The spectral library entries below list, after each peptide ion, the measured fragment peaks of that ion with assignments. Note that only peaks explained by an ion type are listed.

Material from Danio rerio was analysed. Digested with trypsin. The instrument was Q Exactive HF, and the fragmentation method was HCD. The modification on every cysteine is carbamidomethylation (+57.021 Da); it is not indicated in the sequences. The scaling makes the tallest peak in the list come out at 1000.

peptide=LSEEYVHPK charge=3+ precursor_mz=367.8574
147.113 = 1000 y1+, 173.129 = 266 a2+, 201.125 = 440 b2+, 244.166 = 956 y2+, 480.293 = 374 y4+
643.353 = 528 y5+, 772.399 = 975 y6+
Reliability: very high, 99%